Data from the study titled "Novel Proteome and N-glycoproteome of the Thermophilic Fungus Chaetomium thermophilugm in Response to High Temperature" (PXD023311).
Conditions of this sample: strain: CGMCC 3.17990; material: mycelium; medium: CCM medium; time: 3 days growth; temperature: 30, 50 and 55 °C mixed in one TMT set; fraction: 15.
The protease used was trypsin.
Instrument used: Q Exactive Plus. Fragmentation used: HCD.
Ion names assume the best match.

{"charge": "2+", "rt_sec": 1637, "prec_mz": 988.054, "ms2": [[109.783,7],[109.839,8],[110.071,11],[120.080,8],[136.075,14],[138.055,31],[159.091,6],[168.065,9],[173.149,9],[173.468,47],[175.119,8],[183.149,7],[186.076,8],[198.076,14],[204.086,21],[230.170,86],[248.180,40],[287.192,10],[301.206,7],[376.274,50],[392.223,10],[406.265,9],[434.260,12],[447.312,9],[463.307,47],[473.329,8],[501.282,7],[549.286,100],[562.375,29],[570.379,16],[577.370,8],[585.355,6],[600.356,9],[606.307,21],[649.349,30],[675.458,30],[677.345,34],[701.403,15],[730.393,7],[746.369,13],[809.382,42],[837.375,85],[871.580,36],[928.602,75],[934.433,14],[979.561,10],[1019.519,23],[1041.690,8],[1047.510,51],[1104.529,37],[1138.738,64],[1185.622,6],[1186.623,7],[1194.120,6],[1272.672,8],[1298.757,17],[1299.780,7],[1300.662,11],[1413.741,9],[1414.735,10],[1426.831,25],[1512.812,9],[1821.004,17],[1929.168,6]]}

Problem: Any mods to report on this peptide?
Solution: Yes, the peptide has a TMT 6/10/11-plex tag on the N-terminus, carbamidomethylation on C6 and a TMT 6/10/11-plex tag on K15.

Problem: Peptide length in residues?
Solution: It contains 15 residues.

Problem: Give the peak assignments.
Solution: F immonium at 120.08; whole tag at 230.17; b1 at 287.19; y1 at 376.27; a2 at 406.27; b2 at 434.26; y2 at 463.31; b3 at 549.29; y3 at 562.38; internal PIGPVL at 577.37; b4 at 606.31; a5 at 649.35; y4 at 675.46; b5 at 677.35; a6 at 809.38; b6 at 837.38; y6 at 871.58; y7 at 928.60; b7 at 934.43; a8 at 1019.52; y8 at 1041.69; b8 at 1047.51; b9 at 1104.53; y9 at 1138.74; y10 at 1298.76; b11 at 1300.66; b12 at 1413.74; b12 iso1 at 1414.74; y12 at 1426.83; b13 at 1512.81

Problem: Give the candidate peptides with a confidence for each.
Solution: (tmt)-GFDGAC(cam)PIGPVLVSK(tmt)
Certainty: 0.99